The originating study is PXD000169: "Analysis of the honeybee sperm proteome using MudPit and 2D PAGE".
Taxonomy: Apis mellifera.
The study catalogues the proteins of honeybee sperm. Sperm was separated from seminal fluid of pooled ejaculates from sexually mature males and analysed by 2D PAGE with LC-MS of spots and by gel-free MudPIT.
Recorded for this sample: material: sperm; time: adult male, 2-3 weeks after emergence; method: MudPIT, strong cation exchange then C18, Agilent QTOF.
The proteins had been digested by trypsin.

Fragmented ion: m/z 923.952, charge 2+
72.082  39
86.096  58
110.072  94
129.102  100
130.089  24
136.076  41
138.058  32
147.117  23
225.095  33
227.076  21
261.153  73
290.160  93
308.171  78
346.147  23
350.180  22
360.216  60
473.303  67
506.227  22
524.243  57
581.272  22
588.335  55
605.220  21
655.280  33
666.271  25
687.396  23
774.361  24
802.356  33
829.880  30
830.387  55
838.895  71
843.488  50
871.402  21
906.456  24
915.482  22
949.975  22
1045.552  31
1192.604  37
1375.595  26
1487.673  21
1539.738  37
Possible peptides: {"GIHSEMFSDGVVDLVNK": "99%"}
Mods: none; Molecular formula: C80H127N21O27S; Cleavages seen: 12 of 16; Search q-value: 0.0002; From protein: Uncharacterized protein LOC409180 isoform X1 (LOC409180, A0A7M7IMH5); Measured neutral mass: 1845.889 Da; Termini: one end was not made by the enzyme; Order not shown by the fragments: G1-I2, S4-E5, S8-D9, G10-V11
Peak annotations:
72.082  39 [imm(V)]
86.096  58 [imm(L/I)]
110.072  94 [imm(H)]
129.102  100 [y1-H2O]
130.089  24 [y1-NH3]
136.076  41 [unknown]
138.058  32 [unknown]
147.117  23 [y1]
225.095  33 [internal HS]
227.076  21 [unknown]
261.153  73 [y2]
290.160  93 [b3-H2O]
308.171  78 [b3]
346.147  23 [unknown]
350.180  22 [unknown]
360.216  60 [y3]
473.303  67 [y4]
506.227  22 [b5-H2O]
524.243  57 [b5]
581.272  22 [unknown]
588.335  55 [y5]
605.220  21 [unknown]
655.280  33 [b6]
666.271  25 [unknown]
687.396  23 [y6]
774.361  24 [a7]
802.356  33 [b7]
829.880  30 [y15-H2O++]
830.387  55 [y15-NH3++]
838.895  71 [y15++]
843.488  50 [y8]
871.402  21 [unknown]
906.456  24 [unknown]
915.482  22 [unknown]
949.975  22 [unknown]
1045.552  31 [y10]
1192.604  37 [y11]
1375.595  26 [unknown]
1487.673  21 [b14]
1539.738  37 [y14]